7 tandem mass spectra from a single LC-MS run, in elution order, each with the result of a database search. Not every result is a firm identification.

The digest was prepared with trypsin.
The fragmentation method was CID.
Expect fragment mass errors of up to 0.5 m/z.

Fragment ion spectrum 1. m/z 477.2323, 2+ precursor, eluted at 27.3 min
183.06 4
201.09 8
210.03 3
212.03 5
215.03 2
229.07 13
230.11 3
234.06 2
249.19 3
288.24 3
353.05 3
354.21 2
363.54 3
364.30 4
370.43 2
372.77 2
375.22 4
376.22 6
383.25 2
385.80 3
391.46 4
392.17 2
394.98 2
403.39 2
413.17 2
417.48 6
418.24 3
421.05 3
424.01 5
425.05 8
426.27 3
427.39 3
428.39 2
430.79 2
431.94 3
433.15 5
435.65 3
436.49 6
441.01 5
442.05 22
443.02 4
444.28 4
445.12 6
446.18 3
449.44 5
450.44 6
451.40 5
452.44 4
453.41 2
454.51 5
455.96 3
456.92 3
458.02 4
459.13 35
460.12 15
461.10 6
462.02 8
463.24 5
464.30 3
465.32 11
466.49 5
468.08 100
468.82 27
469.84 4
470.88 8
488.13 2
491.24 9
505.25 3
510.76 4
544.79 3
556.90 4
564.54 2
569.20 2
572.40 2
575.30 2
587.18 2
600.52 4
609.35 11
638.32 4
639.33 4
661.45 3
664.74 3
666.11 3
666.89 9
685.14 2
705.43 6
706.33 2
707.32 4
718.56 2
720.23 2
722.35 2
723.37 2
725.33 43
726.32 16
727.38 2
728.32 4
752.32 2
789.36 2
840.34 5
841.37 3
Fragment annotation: 234.06 y2 +SK, 376.22 y4 +AA, 491.24 y5 +D, 638.32 y6 +F, 725.33 y7 +S, 840.34 y8 +D, 229.07 b2 +LD, 720.23 b7, 789.36 b8-18, 201.09 a2, 468.08 prec-18(2+), 726.32 y7 13C, 841.37 y8 13C
Top hit: LDSFDAASK
Conf.: 0.75

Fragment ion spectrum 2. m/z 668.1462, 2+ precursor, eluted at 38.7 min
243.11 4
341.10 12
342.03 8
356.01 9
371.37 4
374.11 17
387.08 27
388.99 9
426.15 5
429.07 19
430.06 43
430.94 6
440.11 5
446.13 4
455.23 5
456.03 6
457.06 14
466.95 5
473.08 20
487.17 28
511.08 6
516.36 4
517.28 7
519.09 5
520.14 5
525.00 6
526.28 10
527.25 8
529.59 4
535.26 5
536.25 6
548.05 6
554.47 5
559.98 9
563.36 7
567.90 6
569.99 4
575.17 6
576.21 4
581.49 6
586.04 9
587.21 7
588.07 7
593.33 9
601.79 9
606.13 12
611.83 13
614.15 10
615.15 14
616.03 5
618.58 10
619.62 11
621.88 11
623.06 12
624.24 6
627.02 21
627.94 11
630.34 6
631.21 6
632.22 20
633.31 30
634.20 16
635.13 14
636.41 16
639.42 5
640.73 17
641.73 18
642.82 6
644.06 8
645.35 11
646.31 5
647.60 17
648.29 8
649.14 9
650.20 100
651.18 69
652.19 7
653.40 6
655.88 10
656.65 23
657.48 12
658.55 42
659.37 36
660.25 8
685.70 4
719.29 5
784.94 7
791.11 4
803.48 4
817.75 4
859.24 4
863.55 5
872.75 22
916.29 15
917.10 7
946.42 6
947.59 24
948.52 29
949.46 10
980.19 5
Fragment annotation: none made
Top hit: no reliable match

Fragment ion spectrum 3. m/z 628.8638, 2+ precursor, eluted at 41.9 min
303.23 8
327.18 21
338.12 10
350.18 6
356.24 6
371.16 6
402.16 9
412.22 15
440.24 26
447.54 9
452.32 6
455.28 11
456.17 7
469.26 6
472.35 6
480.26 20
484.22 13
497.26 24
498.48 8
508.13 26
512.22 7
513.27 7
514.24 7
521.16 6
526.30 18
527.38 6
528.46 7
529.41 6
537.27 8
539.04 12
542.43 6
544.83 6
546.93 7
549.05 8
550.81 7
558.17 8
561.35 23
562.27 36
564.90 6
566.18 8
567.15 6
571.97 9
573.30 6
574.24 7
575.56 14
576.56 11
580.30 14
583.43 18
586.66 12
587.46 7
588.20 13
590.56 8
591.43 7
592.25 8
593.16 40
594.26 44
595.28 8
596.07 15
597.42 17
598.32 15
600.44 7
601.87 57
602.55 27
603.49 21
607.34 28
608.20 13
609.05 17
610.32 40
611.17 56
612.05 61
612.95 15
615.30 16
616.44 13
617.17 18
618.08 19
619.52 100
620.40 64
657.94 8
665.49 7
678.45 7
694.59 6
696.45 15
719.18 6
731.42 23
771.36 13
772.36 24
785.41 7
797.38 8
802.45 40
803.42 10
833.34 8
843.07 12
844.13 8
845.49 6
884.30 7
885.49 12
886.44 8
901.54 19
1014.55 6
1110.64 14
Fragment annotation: 561.35 y5, 731.42 y7 +VA, 802.45 y8 +A, 901.54 y9 +V, 1014.55 y10 +I, 356.24 b3 +EII, 455.28 b4 +V, 526.30 b5 +A, 696.45 b7 +VA, 1110.64 b11, 615.30 y6-17, 785.41 y8-17, 338.12 b3-18, 607.34 b6-18, 678.45 b7-18, 508.13 y10(2+) or b5-18, 619.52 prec-18(2+), 527.38 b5 13C, 608.20 b6-18 13C, 803.42 y8 13C
Top hit: EIIVAVANSNVK
Conf.: 0.85
Modifications: none
Mass error: -0.4 ppm
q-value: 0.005

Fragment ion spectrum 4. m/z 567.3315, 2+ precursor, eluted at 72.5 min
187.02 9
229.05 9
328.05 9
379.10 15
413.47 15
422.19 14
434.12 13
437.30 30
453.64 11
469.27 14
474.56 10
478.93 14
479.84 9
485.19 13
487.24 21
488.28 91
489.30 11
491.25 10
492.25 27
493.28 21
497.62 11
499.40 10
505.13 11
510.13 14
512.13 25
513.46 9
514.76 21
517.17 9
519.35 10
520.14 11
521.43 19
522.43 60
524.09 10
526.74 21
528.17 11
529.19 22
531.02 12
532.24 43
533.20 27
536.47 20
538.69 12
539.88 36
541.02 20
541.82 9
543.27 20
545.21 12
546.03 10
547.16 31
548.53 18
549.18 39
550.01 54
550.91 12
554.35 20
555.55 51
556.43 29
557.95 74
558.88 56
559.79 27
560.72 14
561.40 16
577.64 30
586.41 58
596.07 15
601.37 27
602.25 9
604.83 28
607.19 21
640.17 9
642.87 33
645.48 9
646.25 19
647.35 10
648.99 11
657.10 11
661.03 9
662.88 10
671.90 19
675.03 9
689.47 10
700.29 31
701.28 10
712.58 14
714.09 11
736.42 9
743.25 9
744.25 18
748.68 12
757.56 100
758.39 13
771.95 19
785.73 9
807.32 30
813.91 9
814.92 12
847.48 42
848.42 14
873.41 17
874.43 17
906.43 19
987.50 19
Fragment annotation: 488.28 y4, 601.37 y5 +L, 700.29 y6 +V, 847.48 y7 +F, 434.12 b4, 646.25 b6 +VL, 987.50 b9 +DLL, 557.95 prec-18(2+), 489.30 y4 13C, 602.25 y5 13C, 647.35 b6 13C, 701.28 y6 13C, 848.42 y7 13C
Top hit: SAQFVLDLLK
Conf.: 0.80

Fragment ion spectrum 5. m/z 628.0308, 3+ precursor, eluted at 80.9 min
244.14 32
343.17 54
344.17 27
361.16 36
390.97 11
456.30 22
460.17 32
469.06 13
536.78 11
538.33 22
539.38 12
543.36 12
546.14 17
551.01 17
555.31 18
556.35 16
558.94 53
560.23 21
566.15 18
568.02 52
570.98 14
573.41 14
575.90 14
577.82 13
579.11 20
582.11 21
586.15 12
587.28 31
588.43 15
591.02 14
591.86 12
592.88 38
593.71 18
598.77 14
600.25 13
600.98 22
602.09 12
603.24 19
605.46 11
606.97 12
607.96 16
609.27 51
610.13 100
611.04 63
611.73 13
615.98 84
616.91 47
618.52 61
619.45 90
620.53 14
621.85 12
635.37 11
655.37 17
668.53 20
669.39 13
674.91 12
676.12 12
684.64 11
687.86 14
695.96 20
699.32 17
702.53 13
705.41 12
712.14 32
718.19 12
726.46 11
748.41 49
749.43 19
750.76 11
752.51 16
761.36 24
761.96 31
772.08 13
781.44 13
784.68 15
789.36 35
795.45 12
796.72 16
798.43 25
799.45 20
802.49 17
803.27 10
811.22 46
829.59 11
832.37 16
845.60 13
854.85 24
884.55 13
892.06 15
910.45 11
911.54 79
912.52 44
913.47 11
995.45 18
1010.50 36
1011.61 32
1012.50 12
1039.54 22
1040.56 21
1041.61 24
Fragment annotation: 361.16 y3 +VSR, 460.17 y4 +V, 573.41 y5 +L, 702.53 y6 +E, 789.36 y7 +S, 568.02 y10(2+) +PTF, 635.37 b6, 748.41 b7 +L, 591.02 b11(2+), 655.37 b12(2+) +E, 712.14 b13(2+) +L, 761.36 b14(2+) +V, 811.22 b15(2+) +V, 845.60 b8 or b16-18(2+), 749.43 b7 13C
Top hit: AHLLSLLPTFSELVVSR
Conf.: 0.99
Modifications: none
Mass error: -1.0 ppm
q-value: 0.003

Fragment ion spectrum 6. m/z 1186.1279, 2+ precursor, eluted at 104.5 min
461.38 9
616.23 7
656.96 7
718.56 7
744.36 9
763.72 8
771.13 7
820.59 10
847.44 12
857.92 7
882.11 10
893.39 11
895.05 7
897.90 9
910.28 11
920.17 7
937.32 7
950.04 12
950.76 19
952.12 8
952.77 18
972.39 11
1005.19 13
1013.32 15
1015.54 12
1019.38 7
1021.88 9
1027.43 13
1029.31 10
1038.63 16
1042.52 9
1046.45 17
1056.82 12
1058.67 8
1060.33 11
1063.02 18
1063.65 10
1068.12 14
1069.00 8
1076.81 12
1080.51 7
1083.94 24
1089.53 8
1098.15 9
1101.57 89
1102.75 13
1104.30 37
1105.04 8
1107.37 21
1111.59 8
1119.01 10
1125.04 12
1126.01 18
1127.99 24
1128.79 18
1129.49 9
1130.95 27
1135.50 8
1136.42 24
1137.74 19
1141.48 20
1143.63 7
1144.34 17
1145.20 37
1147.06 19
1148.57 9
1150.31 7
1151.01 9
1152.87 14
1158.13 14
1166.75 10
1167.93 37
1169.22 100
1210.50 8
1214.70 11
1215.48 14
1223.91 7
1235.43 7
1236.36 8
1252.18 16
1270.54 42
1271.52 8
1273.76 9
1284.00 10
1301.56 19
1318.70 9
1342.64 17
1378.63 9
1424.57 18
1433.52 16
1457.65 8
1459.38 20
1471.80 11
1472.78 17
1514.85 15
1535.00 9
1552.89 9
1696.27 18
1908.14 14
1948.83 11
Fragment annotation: 820.59 y6, 1101.57 y9 +PAL, 1214.70 y10 +L, 1342.64 y11 +Q, 1471.80 y12 +E, 1029.31 b9, 1270.54 b11 +QL, 1102.75 y9 13C, 1271.52 b11 13C
Top hit: DLDSQDLLEQLPALQQLLYR
Conf.: 0.55

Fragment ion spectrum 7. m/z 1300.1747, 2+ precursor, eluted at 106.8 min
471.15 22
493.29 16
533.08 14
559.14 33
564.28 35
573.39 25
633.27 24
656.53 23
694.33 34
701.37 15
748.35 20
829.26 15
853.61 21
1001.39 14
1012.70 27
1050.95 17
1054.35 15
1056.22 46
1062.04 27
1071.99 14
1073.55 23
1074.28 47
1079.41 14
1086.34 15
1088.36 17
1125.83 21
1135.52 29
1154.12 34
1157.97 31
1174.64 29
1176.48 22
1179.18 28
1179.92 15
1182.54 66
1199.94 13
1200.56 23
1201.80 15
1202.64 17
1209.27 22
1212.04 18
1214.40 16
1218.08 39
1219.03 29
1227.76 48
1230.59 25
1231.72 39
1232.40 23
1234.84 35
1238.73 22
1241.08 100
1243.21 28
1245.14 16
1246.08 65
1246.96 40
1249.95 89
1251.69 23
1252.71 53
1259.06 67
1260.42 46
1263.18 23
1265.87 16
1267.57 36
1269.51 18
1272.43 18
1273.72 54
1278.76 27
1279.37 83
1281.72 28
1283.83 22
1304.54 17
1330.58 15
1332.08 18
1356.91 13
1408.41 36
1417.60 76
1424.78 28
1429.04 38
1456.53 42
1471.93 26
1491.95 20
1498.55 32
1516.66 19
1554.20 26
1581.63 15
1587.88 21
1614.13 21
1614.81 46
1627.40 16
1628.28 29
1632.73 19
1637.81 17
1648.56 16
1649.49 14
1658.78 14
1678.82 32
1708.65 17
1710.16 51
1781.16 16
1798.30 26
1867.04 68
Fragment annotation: 559.14 y5, 1088.36 y10, 1330.58 y12 +EL, 1417.60 y13 +S, 1516.66 y14 +V, 1587.88 y15 +A, 1658.78 y16 +A, 1243.21 y24(2+), 1012.70 b10, 1182.54 b12 +AV, 1269.51 b13 +S, 1251.69 b13-18
Top hit: NVEDSLVLAAAVSELDGEEVASLLR
Conf.: 0.90
Modifications: none
Mass error: -1.5 ppm
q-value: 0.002